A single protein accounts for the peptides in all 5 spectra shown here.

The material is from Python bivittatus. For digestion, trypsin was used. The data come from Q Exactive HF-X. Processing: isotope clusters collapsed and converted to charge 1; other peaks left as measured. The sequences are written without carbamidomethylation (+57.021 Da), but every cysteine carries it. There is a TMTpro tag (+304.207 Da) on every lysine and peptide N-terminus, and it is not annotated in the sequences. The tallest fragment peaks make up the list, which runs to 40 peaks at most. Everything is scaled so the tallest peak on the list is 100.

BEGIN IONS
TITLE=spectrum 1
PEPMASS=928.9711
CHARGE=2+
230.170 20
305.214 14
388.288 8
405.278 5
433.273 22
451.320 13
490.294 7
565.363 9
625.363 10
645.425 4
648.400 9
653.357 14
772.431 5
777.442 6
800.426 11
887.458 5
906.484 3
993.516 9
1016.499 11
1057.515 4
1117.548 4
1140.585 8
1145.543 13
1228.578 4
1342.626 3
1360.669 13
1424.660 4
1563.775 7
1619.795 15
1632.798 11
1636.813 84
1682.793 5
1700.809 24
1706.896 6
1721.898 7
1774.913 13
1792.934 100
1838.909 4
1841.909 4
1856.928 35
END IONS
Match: QGYFSEEM(ox)NK
Probability: 0.99
Peak annotations: 1856.928 precursor, 433.273 b1, 305.214 whole tag, 653.357 b3, 451.320 y1, 1360.669 y9-CH4SO, 1145.543 b7, 800.426 b4, 1016.499 b6, 625.363 a3, 648.400 y3-CH4SO, 565.363 y2, 993.516 y6-CH4SO, 1140.585 y7-CH4SO, 490.294 b2, 777.442 y4-CH4SO, 772.431 a4, 887.458 b5, 405.278 a1, 1228.578 b8-CH4SO, 1424.660 y9, 1117.548 a7, 1057.515 y6, 906.484 y5-CH4SO, 1342.626 b9-CH4SO

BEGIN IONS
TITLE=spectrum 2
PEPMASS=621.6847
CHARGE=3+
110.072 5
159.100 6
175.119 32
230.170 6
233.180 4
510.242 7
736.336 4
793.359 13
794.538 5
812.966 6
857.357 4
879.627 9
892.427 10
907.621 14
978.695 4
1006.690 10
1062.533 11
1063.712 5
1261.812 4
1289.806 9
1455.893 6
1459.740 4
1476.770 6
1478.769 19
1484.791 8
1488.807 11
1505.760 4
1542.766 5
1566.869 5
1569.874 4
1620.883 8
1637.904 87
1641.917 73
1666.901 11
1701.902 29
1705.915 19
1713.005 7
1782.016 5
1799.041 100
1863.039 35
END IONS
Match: KGIVGPEM(ox)HDR
Probability: 0.99
Peak annotations: 1863.039 precursor, 175.119 y1, 907.621 b3, 793.359 y7-CH4SO, 1062.533 y10-CH4SO, 892.427 y8-CH4SO, 1006.690 b4, 879.627 a3, 1289.806 b7, 510.242 y4-CH4SO, 794.538 b2, 110.072 Imm-H, 1063.712 b5, 978.695 a4, 857.357 y7, 1261.812 a7, 736.336 y6-CH4SO

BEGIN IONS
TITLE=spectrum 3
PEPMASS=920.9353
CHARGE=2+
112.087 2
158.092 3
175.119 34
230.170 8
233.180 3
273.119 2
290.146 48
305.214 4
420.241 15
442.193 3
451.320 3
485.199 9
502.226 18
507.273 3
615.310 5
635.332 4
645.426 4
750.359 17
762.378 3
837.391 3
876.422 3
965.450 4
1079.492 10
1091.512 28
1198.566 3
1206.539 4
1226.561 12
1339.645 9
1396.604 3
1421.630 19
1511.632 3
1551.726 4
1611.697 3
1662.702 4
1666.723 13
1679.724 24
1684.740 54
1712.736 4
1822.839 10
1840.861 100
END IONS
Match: DSQDSQNFLPDDR
Probability: 0.99
Peak annotations: 1840.861 precursor, 290.146 y2, 175.119 y1, 1091.512 y9, 1421.630 y12, 502.226 y4, 750.359 b4, 420.241 b1, 1226.561 b8, 1079.492 b7, 1339.645 b9, 485.199 y4-NH3, 615.310 y5, 1551.726 b11, 965.450 b6, 635.332 b3, 1206.539 y10, 305.214 whole tag, 762.378 y6, 1198.566 a8, 876.422 y7, 837.391 b5, 507.273 b2, 158.092 y1-NH3, 273.119 y2-NH3, 112.087 Imm-R-NH3

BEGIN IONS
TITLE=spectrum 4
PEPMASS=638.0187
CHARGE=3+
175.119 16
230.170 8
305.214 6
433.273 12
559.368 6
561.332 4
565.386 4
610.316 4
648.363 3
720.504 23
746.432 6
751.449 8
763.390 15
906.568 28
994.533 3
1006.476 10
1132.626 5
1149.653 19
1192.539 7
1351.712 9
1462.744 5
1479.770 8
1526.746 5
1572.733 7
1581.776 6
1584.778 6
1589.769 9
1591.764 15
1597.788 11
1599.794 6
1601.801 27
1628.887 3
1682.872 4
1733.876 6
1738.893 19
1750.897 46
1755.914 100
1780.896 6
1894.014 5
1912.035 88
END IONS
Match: QQSDQDADKLR
Probability: 0.99
Peak annotations: 1912.035 precursor, 906.568 y5, 720.504 y3, 1149.653 y7, 175.119 y1, 763.390 b4, 433.273 b1, 1006.476 b6, 1351.712 y9, 1479.770 y10, 1192.539 b8, 305.214 whole tag, 1132.626 y7-NH3, 1462.744 y10-NH3, 561.332 b2, 648.363 b3

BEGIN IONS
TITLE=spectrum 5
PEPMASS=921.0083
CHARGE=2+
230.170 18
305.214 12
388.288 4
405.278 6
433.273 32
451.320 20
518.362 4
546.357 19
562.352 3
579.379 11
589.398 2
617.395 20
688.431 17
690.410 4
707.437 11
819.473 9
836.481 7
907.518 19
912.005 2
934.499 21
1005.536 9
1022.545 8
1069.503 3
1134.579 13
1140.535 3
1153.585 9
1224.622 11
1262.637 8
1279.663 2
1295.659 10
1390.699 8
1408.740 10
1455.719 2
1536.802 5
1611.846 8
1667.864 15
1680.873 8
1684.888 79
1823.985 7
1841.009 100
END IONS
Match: QLAAMDAEQQK
Probability: 0.99
Peak annotations: 1841.009 precursor, 433.273 b1, 934.499 b6, 451.320 y1, 617.395 b3, 546.357 b2, 907.518 y5, 688.431 b4, 1134.579 b8, 305.214 whole tag, 707.437 y3, 1224.622 y8, 579.379 y2, 1295.659 y9, 1408.740 y10, 1153.585 y7, 819.473 b5, 1005.536 b7, 1390.699 b10, 1022.545 y6, 1262.637 b9, 836.481 y4, 405.278 a1, 690.410 y3-NH3, 518.362 a2, 562.352 y2-NH3, 912.005 precursor-H2O 2+, 589.398 a3

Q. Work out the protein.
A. Plectin isoform X1 (LOC103048428, A0A9F3QTW4).